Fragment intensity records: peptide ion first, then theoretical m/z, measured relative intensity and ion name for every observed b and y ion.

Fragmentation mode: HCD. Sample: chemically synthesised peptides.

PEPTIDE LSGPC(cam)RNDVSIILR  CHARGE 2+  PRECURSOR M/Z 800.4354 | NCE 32
700.472;100 "y6",
175.119;99 "y1",
900.399;89 "b8",
1199.584;36 "b11",
1425.752;35 "b13",
929.541;34 "y8",
1312.668;32 "b12",
601.403;24 "y5",
543.753;24 "b10++",
1086.500;22 "b10",
288.203;21 "y2",
815.499;20 "y7",
401.287;13 "y3",
671.329;11 "b6",
600.296;10 "b11++",
999.468;9 "b9",
514.371;9 "y4",
201.123;8 "b2",
543.325;8 "y9++",
258.145;6 "b3",
743.893;6 "y13++",
671.867;6 "y11++",
500.237;4 "b9++",
713.380;4 "b13++"

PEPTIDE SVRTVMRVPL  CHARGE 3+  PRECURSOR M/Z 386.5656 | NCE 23
465.271;100 "b8++",
615.365;44 "y5",
132.102;43 "y1",
486.295;38 "y8++",
415.737;35 "b7++",
229.155;29 "y2",
535.829;14 "y9++",
484.324;13 "y4",
444.257;10 "b4",
543.325;8 "b5",
187.108;6 "b2"

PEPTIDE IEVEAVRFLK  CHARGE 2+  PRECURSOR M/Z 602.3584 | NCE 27
961.583;100 "y8",
481.295;96 "y8++",
243.134;96 "b2",
862.515;66 "y7",
545.816;52 "y9++",
733.472;37 "y6",
1057.604;31 "b9",
1090.625;23 "y9",
662.435;20 "y5",
944.520;18 "b8",
147.113;17 "y1",
563.366;16 "y4",
342.202;15 "b3",
472.764;10 "b8++",
797.452;8 "b7",
471.245;6 "b4",
399.229;6 "b7++",
260.197;5 "y2",
542.282;4 "b5",
431.761;4 "y7++",
407.265;4 "y3",
367.240;1 "y6++",
641.350;1 "b6"

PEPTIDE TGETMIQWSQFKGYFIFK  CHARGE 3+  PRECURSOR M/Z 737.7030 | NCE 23
846.451;100 "y13++",
962.495;93 "y15++",
789.909;67 "y12++",
911.971;59 "y14++",
288.119;42 "b3",
725.880;42 "y11++",
1027.016;34 "y16++",
159.076;31 "b2",
632.840;24 "y10++",
389.167;21 "b4",
520.207;18 "b5",
1055.527;15 "y17++",
589.324;9 "y9++",
204.136;5 "y3++",
147.113;5 "y1",
761.350;4 "b7",
774.419;4 "y6",
525.295;4 "y8++",
294.181;2 "y2",
947.429;2 "b8",
451.760;1 "y7++"

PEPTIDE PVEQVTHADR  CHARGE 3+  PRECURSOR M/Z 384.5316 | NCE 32
599.290;100 "y5",
498.242;76 "y4",
175.119;69 "y1",
698.358;59 "y6",
361.183;57 "y3",
249.625;44 "y4++",
478.233;31 "y8++",
826.417;30 "y7",
197.128;26 "b2",
454.230;25 "b4",
300.148;19 "y5++",
290.146;11 "y2"